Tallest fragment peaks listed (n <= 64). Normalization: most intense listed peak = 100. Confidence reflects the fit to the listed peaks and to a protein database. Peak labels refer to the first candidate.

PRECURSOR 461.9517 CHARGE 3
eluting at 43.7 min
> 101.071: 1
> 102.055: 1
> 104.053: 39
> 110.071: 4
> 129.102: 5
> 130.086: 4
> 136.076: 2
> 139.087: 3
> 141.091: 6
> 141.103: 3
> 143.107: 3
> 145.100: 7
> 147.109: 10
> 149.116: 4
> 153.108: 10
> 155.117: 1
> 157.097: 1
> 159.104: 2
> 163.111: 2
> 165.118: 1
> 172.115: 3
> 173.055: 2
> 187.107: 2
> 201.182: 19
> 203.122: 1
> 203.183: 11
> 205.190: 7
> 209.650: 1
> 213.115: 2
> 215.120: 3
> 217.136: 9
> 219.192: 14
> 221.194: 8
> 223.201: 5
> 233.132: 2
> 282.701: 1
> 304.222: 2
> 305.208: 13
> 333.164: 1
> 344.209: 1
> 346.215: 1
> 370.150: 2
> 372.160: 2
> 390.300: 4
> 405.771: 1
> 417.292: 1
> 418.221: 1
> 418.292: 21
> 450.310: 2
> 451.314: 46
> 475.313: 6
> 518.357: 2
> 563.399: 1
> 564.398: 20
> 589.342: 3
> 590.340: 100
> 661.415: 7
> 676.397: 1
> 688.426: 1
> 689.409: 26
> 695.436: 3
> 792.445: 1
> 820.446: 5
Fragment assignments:
451.314  y1 +K[+304.2054]
564.398  y2 +L
282.701  y2++
695.436  y3 +M
418.292  b1 +[+304.2054]-I
475.313  b2 +G
590.340  b3 +D
689.409  b4 +V
820.446  b5 +M
390.300  a1
661.415  a4
173.055  int GD
104.053  M immonium
305.208  whole tag
Shortlist: {"[+304.2054]-IGDVMLK[+304.2054]": "99%"}
Modifications: an iTRAQ 8-plex tag on the N-terminus and an iTRAQ 8-plex tag on K7
Formula: C48[13C]14H110N14[15N]2O16S
Calculated monoisotopic mass: 1382.8417 Da
Precursor error: -6.1 ppm
Bond coverage: 6 of 6
Precursor neutral mass: 1382.833 Da
Residues whose order the peaks leave open: none

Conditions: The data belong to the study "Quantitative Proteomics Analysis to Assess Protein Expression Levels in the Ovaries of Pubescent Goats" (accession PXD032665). The sample was obtained from Capra hircus. Sample details: strain: Anhui white goat; material: ovary; itraq mix: prepubertal and pubertal ovaries. Proteolysis: trypsin. Which instrument? Q Exactive HF.